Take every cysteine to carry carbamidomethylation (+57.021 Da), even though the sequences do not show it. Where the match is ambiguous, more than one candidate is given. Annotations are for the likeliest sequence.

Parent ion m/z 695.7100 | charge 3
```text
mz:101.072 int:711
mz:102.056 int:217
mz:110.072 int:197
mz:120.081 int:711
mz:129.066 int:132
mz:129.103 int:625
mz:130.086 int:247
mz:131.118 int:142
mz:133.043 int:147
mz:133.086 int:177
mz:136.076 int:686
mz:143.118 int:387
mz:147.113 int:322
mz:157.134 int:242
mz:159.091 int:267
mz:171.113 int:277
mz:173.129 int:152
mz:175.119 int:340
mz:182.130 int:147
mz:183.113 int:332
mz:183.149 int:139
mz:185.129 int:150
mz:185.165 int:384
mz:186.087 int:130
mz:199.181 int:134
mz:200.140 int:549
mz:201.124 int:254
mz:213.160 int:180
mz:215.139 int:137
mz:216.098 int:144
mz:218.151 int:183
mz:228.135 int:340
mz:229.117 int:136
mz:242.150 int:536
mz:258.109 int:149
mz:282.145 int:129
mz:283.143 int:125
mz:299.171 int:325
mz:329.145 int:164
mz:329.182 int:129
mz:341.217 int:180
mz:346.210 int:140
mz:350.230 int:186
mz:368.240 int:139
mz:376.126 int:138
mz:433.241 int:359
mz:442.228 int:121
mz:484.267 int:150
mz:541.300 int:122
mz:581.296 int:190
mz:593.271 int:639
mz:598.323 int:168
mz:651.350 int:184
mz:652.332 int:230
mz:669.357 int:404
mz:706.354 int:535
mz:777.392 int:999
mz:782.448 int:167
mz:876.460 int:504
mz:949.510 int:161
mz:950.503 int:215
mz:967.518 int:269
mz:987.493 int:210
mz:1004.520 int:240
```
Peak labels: 147.113 [y1 +K]; 218.151 [y2 +A]; 346.210 [y3 +Q]; 433.241 [y4 +S]; 593.271 [y5 +C]; 706.354 [y6 +L]; 777.392 [y7 +A]; 876.460 [y8 +V]; 1004.520 [y9 +Q]; 228.135 [b2 +QV]; 341.217 [b3 +L]; 598.323 [b5 +QE]; 669.357 [b6 +A]; 782.448 [b7 +L]; 967.518 [b9 +QG]; 129.103 [y1-H2O]; 130.086 [y1-NH3]; 201.124 [y2-NH3]; 329.182 [y3-NH3]; 987.493 [y9-NH3]; 581.296 [b5-NH3]; 651.350 [b6-H2O]; 652.332 [b6-NH3]; 949.510 [b9-H2O]; 950.503 [b9-NH3]; 101.072 [a1]; 200.140 [a2]; 143.118 [internal GL-CO]; 157.134 [internal AL-CO]; 171.113 [internal GL]; 185.129 [internal AL]; 185.165 [internal VL-CO]; 186.087 [internal QG]; 213.160 [internal VL]; 216.098 [internal SQ]; 242.150 [internal LQ]; 258.109 [internal QE]; 299.171 [internal LQG]; 329.145 [internal QEA]; 376.126 [internal CSQ]; 442.228 [internal LQEA]; 102.056 [imm E]; 133.043 [imm C(cam)]
Potential peptides:
1) QVLQEALQGLQVALCSQAK with an M+1 precursor 0.90
Modified residues: only the fixed ones
Chemical formula: C89H154N26O29S
Species: Homo sapiens
Observed mass: 2084.108 Da (M+1 peak)
Stretches of unproven order: Q1-V2, Q4-E5, Q8-G9

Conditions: Species of origin: Homo sapiens. Experimental condition: material: peripheral blood mononuclear cells; treatment: inflammatory stimulation plus dexamethasone; extract: nuclear proteins; method: Q Exactive LC-MS/MS. enzyme=trypsin. Fragmentation = HCD.